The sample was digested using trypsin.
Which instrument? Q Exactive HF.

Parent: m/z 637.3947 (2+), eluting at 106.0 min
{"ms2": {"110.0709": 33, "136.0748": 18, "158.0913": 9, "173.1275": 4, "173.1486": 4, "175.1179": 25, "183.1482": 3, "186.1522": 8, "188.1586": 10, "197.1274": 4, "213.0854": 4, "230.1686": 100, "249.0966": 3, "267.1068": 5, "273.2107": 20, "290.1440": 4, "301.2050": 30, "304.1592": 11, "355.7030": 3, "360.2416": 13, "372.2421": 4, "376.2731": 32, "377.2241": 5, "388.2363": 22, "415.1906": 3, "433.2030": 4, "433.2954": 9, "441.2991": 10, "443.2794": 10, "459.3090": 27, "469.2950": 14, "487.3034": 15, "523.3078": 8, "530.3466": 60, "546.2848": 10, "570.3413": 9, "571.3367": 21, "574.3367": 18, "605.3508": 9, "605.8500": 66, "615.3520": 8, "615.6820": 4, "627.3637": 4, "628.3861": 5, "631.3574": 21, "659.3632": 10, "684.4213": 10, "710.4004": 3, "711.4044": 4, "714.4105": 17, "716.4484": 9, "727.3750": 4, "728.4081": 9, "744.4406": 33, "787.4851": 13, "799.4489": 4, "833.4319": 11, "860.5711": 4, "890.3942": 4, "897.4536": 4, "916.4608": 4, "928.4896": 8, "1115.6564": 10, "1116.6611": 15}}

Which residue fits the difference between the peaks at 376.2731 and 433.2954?
A residue mass of 57.0215, that of glycine (G), matches the observed gap of 57.0223.

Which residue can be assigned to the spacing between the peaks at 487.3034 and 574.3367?
A difference of 87.0333 is observed; it matches serine (S), residue mass 87.0320.

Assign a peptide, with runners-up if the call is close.
(+229.16)-ASVSGIPGK(+229.16) (99%)

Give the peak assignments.
376.2731 y1, 433.2954 y2, 530.3466 y3, 787.4851 y6, 301.2050 b1, 388.2363 b2, 487.3034 b3, 574.3367 b4, 631.3574 b5, 744.4406 b6, 469.2950 b3-H2O, 273.2107 a1, 360.2416 a2, 459.3090 a3, 716.4484 a6, 628.3861 precursor-H2O^2+, 230.1686 whole tag

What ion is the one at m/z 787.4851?
Ion y6 is the peak at m/z 787.4851: the last 6 residues (SGIPGK), charge 1+.

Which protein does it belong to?
Zinc finger CCCH-type antiviral protein 1 (Zc3hav1, Q8K3Y6, Rattus norvegicus), residues 397 to 405 (other genes whose proteins hold it: 1).

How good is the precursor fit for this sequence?
Calculation gives m/z 637.3976, hence an error of -4.6 ppm.

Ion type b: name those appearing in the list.
b1, b2, b3, b4, b5 and b6.